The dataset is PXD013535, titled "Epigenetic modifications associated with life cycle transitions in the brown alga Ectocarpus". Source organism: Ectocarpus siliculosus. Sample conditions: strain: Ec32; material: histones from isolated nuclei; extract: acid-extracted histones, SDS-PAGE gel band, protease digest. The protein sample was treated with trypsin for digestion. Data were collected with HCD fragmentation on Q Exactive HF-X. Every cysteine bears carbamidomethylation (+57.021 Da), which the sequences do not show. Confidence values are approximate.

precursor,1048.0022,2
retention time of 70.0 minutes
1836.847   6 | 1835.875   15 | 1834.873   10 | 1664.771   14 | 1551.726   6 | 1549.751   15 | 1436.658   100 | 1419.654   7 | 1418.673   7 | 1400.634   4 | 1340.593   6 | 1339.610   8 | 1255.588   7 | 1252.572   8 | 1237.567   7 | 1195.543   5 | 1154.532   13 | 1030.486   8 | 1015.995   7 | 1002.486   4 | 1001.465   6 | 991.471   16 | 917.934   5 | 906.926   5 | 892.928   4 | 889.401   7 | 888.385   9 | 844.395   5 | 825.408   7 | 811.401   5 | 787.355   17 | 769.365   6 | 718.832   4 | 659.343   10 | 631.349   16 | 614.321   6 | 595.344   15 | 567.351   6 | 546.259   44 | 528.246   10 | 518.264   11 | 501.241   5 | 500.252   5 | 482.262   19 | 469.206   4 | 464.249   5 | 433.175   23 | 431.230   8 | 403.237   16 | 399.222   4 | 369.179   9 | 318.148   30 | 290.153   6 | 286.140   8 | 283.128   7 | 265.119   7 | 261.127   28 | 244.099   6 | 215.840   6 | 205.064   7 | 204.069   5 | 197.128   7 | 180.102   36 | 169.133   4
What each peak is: y_2 +TY = 283.128, y_7 = 888.385, y_8 +L = 1001.465, y_10 +GH = 1195.543, y_11 +G = 1252.572, y_12 +S = 1339.610, y_13 +P = 1436.658, y_13(2+) = 718.832, y_14 +L = 1549.751, y_15 +D = 1664.771, y_17 +GL = 1834.873, y_17(2+) = 917.934, b_2 +IM(+15.99) = 261.127, b_3 +G = 318.148, b_4 +L = 431.230, b_5 +D = 546.259, b_6 +L = 659.343, b_16(2+) = 825.408, y_2-H2O = 265.119, b_2-CH4SO = 197.128, b_5-CH4SO = 482.262, b_5-H2O = 528.246, b_6-CH4SO = 595.344, a_3 = 290.153, a_4 = 403.237, a_5 = 518.264, a_6 = 631.349, p-CH4SO(2+) = 1015.995, internal-M(+15.99)G = 205.064, internal-GLD = 286.140, internal-GLDL = 399.222, internal-M(+15.99)GLD = 433.175, internal-GFYT = 469.206, y_17 13C = 1835.875
Best candidate: IM(+15.99)GLDLPSGGHLTHGFYTY, confident, 99%
Modifications: oxidation on M2
Chemical formula: C96H139N23O28S
Calculated monoisotopic mass: 2093.9881 Da
Share of listed intensity explained: 68%
Backbone bonds with an ion: 12 of 18
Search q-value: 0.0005
Protein's organism: Ectocarpus siliculosus
Peptide ends: one end was not made by the enzyme
Order not fixed by the main ion series: I1-M2, G10-H11, T13-F16, T18-Y19